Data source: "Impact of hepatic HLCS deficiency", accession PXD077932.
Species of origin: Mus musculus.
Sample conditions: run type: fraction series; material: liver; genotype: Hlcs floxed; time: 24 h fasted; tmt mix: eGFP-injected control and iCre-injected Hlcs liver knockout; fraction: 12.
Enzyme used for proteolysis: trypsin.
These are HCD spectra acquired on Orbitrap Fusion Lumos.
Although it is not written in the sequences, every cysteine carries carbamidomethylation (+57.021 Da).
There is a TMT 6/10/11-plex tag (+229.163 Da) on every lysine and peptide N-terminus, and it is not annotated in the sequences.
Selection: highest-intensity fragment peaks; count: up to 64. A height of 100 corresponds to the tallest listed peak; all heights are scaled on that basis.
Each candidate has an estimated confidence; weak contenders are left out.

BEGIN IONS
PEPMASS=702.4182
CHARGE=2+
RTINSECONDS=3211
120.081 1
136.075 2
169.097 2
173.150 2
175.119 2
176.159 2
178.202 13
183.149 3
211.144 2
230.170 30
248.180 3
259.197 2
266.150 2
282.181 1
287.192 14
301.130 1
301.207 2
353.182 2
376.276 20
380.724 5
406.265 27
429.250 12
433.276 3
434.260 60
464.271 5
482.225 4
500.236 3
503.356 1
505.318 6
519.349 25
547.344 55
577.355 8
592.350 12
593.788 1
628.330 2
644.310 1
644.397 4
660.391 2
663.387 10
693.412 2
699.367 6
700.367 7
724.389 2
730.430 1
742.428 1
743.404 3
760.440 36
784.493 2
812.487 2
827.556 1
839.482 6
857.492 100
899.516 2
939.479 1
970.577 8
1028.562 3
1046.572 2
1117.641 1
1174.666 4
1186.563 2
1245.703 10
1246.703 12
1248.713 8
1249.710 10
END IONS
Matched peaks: 376.276: y1; 505.318: y2; 592.350: y3; 663.387: y4; 760.440: y5; 380.724: y5^2; 857.492: y6; 429.250: y6^2; 970.577: y7; 1117.641: y8; 287.192: b1; 434.260: b2; 547.344: b3; 644.397: b4; 812.487: b6; 899.516: b7; 1028.562: b8; 742.428: y5-18; 839.482: y6-18; 259.197: a1; 406.265: a2; 519.349: a3; 784.493: a6; 693.412: parent-18^2; 169.097: internal PA; 183.149: internal LP-28; 211.144: internal LP; 266.150: internal PPA; 353.182: internal PPAS; 482.225: internal PPASE; 120.081: imm(F); 230.170: tag ion
Rank 1: GFLPPASEK
Confidence: firm
PTMs: only the fixed ones
Formula: C60[13C]8H108N12[15N]2O17
Calculated mass: 1402.8226 Da
Precursor error: -0.5 ppm
Cleavages seen: 8 of 8
Order not fixed by the main ion series: none